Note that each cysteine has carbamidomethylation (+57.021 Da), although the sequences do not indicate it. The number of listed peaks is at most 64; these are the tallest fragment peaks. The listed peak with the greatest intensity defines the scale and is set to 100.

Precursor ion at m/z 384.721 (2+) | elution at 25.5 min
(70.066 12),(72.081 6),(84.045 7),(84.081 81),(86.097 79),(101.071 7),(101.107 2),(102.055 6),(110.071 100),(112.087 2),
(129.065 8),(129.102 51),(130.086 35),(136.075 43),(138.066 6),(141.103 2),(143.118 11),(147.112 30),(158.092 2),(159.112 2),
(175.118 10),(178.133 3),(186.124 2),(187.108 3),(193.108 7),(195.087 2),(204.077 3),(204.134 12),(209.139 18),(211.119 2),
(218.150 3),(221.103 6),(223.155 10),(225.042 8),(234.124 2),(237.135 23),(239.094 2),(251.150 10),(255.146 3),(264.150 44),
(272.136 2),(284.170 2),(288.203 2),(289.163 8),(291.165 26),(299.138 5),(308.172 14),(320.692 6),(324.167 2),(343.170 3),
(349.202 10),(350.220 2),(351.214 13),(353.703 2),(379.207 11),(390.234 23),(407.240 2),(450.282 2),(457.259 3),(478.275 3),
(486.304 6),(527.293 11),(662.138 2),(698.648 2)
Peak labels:
y1 147.112
y2 204.134
y3 291.165
y4 390.234
y5 527.293
y5++ 264.150
y6++ 320.692
y7++ 349.202
b2 129.065
b4 379.207
b5 478.275
y1-H2O 129.102
y1-NH3 130.086
y2-H2O 186.124
y2-NH3 187.108
y5-H2O++ 255.146
a2 101.071
a4 351.214
a5 450.282
internal HV-CO 209.139
internal LH-CO 223.155
internal HV 237.135
internal LH 251.150
internal GLH 308.172
internal HVS 324.167
internal LHV 350.220
internal GLHV 407.240
immonium V 72.081
immonium K-NH3 84.081
immonium L/I 86.097
immonium K 101.107
immonium H 110.071
Suggested sequence: AGLHVSGK
How sure: 0.99
Formula: C33H57N11O10
Explained intensity: 78%
Bond coverage: 7 of 7
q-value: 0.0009

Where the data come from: Derived from Homo sapiens. Sample conditions: material: cartilage tissue; clinical group: osteoarthritis; extract: tryptic peptide digest. Enzyme: trypsin. Fragment spectra were generated by HCD and measured on Q Exactive.